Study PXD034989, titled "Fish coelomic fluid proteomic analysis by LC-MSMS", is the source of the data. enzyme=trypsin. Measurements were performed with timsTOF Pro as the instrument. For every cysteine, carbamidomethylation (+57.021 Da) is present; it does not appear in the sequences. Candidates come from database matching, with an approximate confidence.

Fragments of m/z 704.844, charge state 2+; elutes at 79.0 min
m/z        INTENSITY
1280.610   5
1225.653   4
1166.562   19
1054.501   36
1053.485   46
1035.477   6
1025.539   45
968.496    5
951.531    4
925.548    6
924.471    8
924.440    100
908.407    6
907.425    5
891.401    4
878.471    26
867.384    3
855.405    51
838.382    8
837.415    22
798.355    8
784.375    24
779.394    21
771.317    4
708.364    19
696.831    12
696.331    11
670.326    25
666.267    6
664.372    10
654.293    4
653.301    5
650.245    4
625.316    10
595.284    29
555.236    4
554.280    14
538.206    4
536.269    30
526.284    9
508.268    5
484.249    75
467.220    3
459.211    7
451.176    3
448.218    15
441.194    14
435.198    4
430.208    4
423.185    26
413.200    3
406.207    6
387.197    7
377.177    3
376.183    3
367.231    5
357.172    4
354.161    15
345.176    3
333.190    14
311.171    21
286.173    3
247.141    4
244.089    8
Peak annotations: 484.249 (y4) | 855.405 (y7) | 536.269 (b5-H2O) | 423.185 (b4-H2O) | 670.326 (y5) | 784.375 (y6) | 1166.562 (y10-H2O) | 354.161 (b3) | 441.194 (b4) | 554.280 (b5) | 696.831 (precursor-NH3++ iso1) | 696.331 (precursor-NH3++) | 625.316 (b6) | 526.284 (a5) | 838.382 (y7-NH3) | 387.197 (y3) | 908.407 (b8-NH3) | 968.496 (y8) | 907.425 (b8-H2O) | 653.301 (y5-NH3) | 1280.610 (y11-NH3) | 467.220 (y4-NH3) | 413.200 (a4)
Top hit: [Gln->pyro-Glu]-QLESIANWPPDR
Match confidence: very high, 99%
Formula: C63H93N17O20; Calculated monoisotopic mass: 1407.6783 Da; Share of listed intensity explained: 42%; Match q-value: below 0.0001; Measured neutral mass: 1407.673 Da; Residues whose order the peaks leave open: Q1-E3, P10-R12
Further peaks fit a co-eluting peptide: IATVFVDTFAVAR/2 at m/z 705.39, with 286.173 (b3) | 664.372 (y6) | 878.471 (y8) | 1025.539 (y9) | 1225.653 (y11)